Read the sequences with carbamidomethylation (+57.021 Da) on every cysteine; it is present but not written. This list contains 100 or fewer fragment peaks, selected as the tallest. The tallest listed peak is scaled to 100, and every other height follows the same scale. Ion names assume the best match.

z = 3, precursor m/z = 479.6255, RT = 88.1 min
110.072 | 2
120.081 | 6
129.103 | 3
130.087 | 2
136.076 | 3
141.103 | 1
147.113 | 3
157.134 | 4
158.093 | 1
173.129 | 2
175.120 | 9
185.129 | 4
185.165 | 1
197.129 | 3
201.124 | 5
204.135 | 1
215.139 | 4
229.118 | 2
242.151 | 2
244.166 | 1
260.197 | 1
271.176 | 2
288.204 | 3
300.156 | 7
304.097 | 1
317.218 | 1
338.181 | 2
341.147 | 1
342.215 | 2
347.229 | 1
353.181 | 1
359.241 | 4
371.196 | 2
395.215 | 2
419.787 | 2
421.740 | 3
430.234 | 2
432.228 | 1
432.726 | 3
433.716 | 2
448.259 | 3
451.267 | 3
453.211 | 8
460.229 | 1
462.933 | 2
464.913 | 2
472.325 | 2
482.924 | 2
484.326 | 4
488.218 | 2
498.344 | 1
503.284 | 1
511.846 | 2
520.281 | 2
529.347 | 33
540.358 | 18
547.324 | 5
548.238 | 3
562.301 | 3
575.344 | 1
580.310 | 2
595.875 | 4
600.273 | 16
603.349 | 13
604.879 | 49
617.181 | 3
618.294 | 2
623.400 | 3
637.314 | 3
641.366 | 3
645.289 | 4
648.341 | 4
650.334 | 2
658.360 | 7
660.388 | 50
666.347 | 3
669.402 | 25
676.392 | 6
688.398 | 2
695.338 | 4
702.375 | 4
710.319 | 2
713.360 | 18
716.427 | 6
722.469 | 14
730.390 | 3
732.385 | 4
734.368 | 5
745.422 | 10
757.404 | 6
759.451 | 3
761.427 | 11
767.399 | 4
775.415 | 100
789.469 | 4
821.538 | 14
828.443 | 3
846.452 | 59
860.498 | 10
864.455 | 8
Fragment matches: y1 175.120; y2 288.204; y4 484.326; y7^2+ 419.787; y9^2+ 511.846; y10^2+ 540.358; y11^2+ 604.879; y12^2+ 669.402; b2 229.118; y1-NH3 158.093; y2-NH3 271.176; y5-NH3 623.400; y6-NH3 722.469; y7-NH3 821.538; y11-H2O^2+ 595.875; a2 201.124; int(GAL) 242.151; int(EGAL) 371.196
ID: VEEGALVVRPVLR
Certainty: 0.99
Alternative assignments: none in contention
Mass error: +2.5 ppm | Backbone bonds with an ion: 8 of 12 | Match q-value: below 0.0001

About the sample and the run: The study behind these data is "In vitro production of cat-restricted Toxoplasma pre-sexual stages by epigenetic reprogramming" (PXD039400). The study covers Homo sapiens and Toxoplasma gondii RH. Sample conditions: strain: RH AP2XII-1 mAID / AP2XI-2 mAID; material: infected human foreskin fibroblast cells; genotype: AP2XII-1 and AP2XI-2 conditional double knockdown (auxin-inducible degron); treatment: indole-3-acetic acid (AP2 depletion); time: 48 h; medium: DMEM with 10% fetal bovine serum. Proteins were subjected to digestion with trypsin. The data come from Q Exactive HF.